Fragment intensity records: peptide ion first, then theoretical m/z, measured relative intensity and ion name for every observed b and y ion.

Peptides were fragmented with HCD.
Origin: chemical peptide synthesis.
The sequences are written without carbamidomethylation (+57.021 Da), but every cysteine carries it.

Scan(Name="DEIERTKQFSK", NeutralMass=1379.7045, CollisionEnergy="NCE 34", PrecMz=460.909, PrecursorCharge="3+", peaks=[(568.825, 100, "y9^2+"), (512.283, 45, "y8^2+"), (245.077, 35, "b2"), (147.113, 21, "y1"), (234.145, 19, "y2"), (381.213, 12, "y3"), (447.761, 11, "y7^2+"), (633.346, 9, "y10^2+"), (509.272, 8, "y4"), (738.414, 3, "y6"), (574.291, 3, "b9^2+"), (500.757, 2, "b8^2+"), (369.711, 2, "y6^2+"), (872.447, 2, "b7"), (637.367, 2, "y5"), (358.161, 1, "b3"), (744.352, 1, "b6"), (894.516, 1, "y7"), (255.140, 1, "y4^2+"), (319.187, 1, "y5^2+")])

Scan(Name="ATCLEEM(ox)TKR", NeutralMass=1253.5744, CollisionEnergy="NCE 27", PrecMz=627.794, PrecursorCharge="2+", peaks=[(541.752, 100, "y8^2+"), (809.382, 60, "y6"), (922.466, 48, "y7"), (333.123, 30, "b3"), (592.276, 30, "y9^2+"), (1082.497, 30, "y8"), (680.340, 28, "y5"), (173.092, 17, "b2"), (175.119, 11, "y1"), (551.297, 9, "y4")])

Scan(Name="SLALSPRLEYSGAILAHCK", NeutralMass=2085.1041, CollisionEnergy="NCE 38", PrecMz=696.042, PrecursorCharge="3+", peaks=[(201.123, 100, "b2"), (307.143, 65, "y2"), (444.202, 53, "y3"), (272.160, 43, "b3"), (943.501, 36, "y17^2+"), (515.240, 34, "y4"), (628.324, 31, "y5"), (851.441, 24, "y15^2+"), (907.983, 21, "y16^2+"), (807.925, 12, "y14^2+"), (741.408, 10, "y6"), (147.113, 9, "y1"), (869.466, 7, "y8"), (956.498, 7, "y9"), (967.557, 7, "b9"), (1345.711, 5, "b13"), (812.445, 4, "y7"), (1119.562, 4, "y10"), (1274.674, 2, "b12"), (385.245, 2, "b4"), (314.665, 1, "y5^2+")])

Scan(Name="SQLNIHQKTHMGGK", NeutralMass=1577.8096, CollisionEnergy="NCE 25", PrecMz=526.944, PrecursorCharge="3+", peaks=[(682.367, 100, "y12^2+"), (216.098, 28, "b2"), (625.825, 26, "y11^2+"), (512.261, 8, "y9^2+"), (568.803, 4, "y10^2+"), (329.182, 3, "b3"), (147.113, 3, "y1"), (443.732, 2, "y8^2+"), (443.225, 2, "b4"), (746.396, 2, "y13^2+"), (529.255, 2, "y5"), (392.196, 2, "y4"), (379.703, 1, "y7^2+"), (630.303, 1, "y6"), (758.398, 1, "y7"), (1023.515, 1, "y9"), (886.456, 1, "y8"), (261.156, 1, "y3"), (659.838, 1, "b11^2+"), (693.368, 1, "b6")])

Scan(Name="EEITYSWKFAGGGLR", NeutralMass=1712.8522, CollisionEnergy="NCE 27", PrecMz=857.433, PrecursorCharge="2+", peaks=[(1078.579, 100, "y10"), (677.373, 84, "y7"), (671.849, 80, "y12^2+"), (728.391, 77, "y13^2+"), (805.468, 71, "y8"), (991.547, 67, "y9"), (259.092, 66, "b2"), (1241.643, 47, "y11"), (1342.690, 45, "y12"), (459.267, 30, "y5"), (621.325, 29, "y11^2+"), (530.305, 28, "y6"), (372.177, 25, "b3"), (473.224, 22, "b4"), (1184.562, 17, "b9"), (792.912, 9, "y14^2+"), (175.119, 8, "y1"), (539.793, 7, "y10^2+"), (1255.599, 7, "b10"), (636.288, 5, "b5"), (345.224, 5, "y3"), (402.246, 4, "y4")])

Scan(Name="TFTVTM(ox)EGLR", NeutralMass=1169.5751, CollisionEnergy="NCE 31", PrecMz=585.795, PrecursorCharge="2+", peaks=[(922.466, 100, "y8"), (722.350, 73, "y6"), (249.123, 46, "b2"), (821.419, 34, "y7"), (350.171, 14, "b3"), (621.302, 13, "y5"), (345.224, 10, "y3"), (175.119, 8, "y1"), (474.267, 8, "y4"), (361.679, 5, "y6^2+"), (461.737, 4, "y8^2+"), (535.271, 2, "y9^2+"), (288.203, 2, "y2"), (411.213, 2, "y7^2+"), (1069.535, 1, "y9"), (449.239, 1, "b4")])

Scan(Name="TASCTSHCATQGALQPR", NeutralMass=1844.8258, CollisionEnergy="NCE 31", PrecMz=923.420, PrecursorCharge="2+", peaks=[(1101.547, 100, "y10"), (837.378, 93, "y15^2+"), (272.172, 70, "y2"), (941.516, 56, "y9"), (1238.606, 41, "y11"), (1325.638, 36, "y12"), (870.479, 36, "y8"), (619.807, 35, "y11^2+"), (641.373, 31, "y6"), (745.293, 28, "b7"), (769.432, 26, "y7"), (793.862, 25, "y14^2+"), (1574.669, 25, "b15"), (905.324, 23, "b8"), (400.230, 23, "y3"), (872.896, 19, "y16^2+"), (976.361, 19, "b9"), (663.323, 17, "y12^2+"), (513.314, 15, "y4"), (1446.610, 13, "b14"), (1426.686, 13, "y13"), (713.846, 13, "y13^2+"), (1205.467, 10, "b11"), (1333.526, 10, "b13"), (1077.409, 9, "b10"), (173.092, 6, "b2"), (584.352, 5, "y5")])

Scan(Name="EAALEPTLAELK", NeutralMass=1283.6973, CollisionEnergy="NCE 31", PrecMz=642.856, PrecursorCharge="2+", peaks=[(771.461, 100, "y7"), (900.504, 32, "y8"), (272.124, 26, "b3"), (201.087, 18, "b2"), (1013.588, 16, "y9"), (1084.625, 11, "y10"), (147.113, 11, "y1"), (385.208, 10, "b4"), (260.197, 9, "y2"), (386.234, 8, "y7^2+"), (460.277, 6, "y4"), (514.251, 5, "b5"), (573.361, 3, "y5"), (389.239, 2, "y3")])